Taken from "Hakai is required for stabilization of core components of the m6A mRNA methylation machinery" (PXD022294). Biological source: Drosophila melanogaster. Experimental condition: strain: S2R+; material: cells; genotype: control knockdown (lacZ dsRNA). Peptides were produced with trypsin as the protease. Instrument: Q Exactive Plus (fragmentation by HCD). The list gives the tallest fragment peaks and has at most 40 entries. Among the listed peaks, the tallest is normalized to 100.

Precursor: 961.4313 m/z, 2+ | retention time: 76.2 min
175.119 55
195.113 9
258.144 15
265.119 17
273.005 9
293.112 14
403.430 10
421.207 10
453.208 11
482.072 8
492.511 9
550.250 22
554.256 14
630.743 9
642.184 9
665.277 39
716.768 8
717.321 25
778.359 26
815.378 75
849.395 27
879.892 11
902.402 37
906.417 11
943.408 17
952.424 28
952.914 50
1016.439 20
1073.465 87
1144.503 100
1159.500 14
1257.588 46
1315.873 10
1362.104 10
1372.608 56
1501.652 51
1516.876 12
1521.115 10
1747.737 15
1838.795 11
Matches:
1. YEKEDLAGNGQYTYDR, near certain
Molecular formula: C83H120N22O31 | Theoretical neutral mass: 1920.8490 Da | Matched intensity: 85% | Bond coverage: 13 of 15 | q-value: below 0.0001 | Protein: Isoleucine--tRNA ligase, cytoplasmic (IleRS, Q8MSW0) | Position in protein: 680-695 | Taxon: Drosophila melanogaster | Neutral mass: 1920.848 Da
Peak annotations: [(175.12, "y1"), (258.14, "int(EK)"), (265.12, "a2"), (293.11, "b2"), (421.21, "b3"), (453.21, "y3"), (550.25, "b4"), (554.26, "y4"), (665.28, "b5"), (717.32, "y5"), (778.36, "b6"), (815.38, "y14 2+"), (849.40, "b7"), (879.89, "y15 2+"), (902.40, "y7"), (906.42, "b8"), (952.42, "p-H2O 2+"), (952.91, "p-NH3 2+"), (1016.44, "y8"), (1073.47, "y9"), (1144.50, "y10"), (1257.59, "y11"), (1372.61, "y12"), (1501.65, "y13"), (1747.74, "b15")]